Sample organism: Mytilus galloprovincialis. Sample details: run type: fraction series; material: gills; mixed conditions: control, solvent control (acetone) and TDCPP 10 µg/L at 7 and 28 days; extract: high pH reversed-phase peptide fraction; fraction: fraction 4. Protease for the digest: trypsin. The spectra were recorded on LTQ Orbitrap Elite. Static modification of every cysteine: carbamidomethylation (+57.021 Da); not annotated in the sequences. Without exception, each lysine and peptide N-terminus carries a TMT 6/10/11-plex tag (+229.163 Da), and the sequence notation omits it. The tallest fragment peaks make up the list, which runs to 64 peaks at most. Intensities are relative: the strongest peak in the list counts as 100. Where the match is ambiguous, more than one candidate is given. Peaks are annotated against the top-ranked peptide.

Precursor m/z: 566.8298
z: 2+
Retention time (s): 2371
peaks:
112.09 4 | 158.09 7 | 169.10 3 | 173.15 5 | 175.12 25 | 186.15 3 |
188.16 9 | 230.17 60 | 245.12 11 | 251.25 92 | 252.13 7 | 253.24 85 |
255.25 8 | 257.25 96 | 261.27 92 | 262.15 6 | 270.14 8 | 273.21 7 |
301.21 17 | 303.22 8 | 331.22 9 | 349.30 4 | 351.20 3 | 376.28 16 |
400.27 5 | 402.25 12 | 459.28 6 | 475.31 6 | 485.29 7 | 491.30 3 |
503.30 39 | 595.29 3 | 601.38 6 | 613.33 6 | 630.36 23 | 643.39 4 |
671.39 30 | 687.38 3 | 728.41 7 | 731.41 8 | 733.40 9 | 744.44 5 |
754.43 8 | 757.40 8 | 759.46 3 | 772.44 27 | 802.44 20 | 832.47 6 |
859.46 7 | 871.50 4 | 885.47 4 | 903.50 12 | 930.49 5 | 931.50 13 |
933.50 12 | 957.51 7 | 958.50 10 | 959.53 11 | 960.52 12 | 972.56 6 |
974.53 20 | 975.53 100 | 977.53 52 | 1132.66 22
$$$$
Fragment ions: 112.09 Imm-R-NH3, 158.09 y1-NH3, 175.12 y1, 230.17 intact tag, 245.12 y2-NH3, 252.13 internal ATP-H2O, 262.15 y2, 270.14 internal ATP, 303.22 a1, 331.22 b1, 402.25 b2, 475.31 a3, 485.29 b3-H2O, 503.30 b3, 613.33 y6-NH3, 630.36 y6, 643.39 a5, 671.39 b5, 731.41 y7, 744.44 a6, 754.43 b6-H2O, 772.44 b6, 802.44 y8, 871.50 b7, 1132.66 prec
Rank 1: TATPATVSR (very high)
PTMs: only the fixed ones | Calculated mass: 1131.6451 Da | Intensity explained: 32%